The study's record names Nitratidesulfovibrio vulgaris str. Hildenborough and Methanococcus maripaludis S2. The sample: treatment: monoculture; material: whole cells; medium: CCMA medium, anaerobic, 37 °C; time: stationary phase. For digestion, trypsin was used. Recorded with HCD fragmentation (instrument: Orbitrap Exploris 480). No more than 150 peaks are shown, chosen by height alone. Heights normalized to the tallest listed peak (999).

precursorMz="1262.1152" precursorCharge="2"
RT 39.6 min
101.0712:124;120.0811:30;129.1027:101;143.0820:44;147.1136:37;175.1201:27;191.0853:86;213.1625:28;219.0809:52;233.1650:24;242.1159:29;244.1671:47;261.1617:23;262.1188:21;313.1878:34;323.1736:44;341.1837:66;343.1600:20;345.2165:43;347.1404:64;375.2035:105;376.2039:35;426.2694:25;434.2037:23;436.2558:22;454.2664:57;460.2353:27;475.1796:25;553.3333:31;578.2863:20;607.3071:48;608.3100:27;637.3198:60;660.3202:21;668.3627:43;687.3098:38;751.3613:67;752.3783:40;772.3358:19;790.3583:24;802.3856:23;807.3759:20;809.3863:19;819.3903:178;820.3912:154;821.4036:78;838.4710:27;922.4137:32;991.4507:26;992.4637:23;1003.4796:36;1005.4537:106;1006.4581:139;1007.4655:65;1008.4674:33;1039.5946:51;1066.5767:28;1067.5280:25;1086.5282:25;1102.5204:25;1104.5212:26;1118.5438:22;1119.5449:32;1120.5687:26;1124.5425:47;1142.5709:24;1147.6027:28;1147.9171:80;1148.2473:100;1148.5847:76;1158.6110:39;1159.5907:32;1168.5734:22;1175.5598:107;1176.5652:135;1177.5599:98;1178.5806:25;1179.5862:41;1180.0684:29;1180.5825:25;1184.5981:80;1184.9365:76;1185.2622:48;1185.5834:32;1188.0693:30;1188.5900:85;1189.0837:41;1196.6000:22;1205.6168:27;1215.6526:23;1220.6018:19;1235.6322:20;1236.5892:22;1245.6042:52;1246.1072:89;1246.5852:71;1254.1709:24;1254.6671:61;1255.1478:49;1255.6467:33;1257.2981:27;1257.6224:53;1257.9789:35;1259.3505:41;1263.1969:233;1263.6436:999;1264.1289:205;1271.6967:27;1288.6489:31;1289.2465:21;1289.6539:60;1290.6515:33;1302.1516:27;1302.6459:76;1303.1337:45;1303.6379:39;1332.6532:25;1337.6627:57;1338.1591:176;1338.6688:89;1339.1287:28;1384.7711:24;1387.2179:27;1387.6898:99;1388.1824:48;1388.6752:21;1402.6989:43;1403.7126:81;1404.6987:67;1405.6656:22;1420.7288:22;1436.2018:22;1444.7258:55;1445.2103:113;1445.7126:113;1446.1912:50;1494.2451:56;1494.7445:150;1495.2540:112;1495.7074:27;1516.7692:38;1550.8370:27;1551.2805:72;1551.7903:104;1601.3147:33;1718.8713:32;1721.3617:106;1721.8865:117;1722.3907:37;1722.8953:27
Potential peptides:
#1 IFNMATENSINLGIGEPDFDTPK [99%]
Molecular formula: C111H171N27O38S; Error: +6.3 ppm; Explained intensity: 19%; Bonds covered: 14 of 22; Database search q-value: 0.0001; Protein: Aminotransferase (MMP1072, Q6LYB9); Residues: 17-39; Species: Methanococcus maripaludis; Order not fixed by the main ion series: I1-F2, M4-E7, N8-I10, G15-E16, P17-D18
Fragment matches: 120.0811 (F immonium); 129.1027 (y1-H2O); 147.1136 (y1); 233.1650 (a2); 244.1671 (y2); 261.1617 (b2); 345.2165 (y3); 375.2035 (b3); 376.2039 (b3 isotope); 460.2353 (y4); 607.3071 (y5); 608.3100 (y5 isotope); 660.3202 (b6-H2O); 790.3583 (b7-NH3); 807.3759 (b7); 819.3903 (y7); 820.3912 (y7 isotope); 1005.4537 (y9); 1104.5212 (b10-NH3); 1118.5438 (y10); 1175.5598 (y11); 1176.5652 (y11 isotope); 1177.5599 (y11 2nd isotope); 1288.6489 (y12); 1387.6898 (b13-H2O); 1402.6989 (y13); 1405.6656 (b13)
Likely co-fragmented peptide: SMQPGSVIVDVAIDQGGSIETIDRITTHDNPTYEK/3 at m/z 1262.96, with 219.0809 (b2); 347.1404 (b3); 637.3198 (y5); 687.3098 (b7); 751.3613 (y6); 1184.5981 (b12)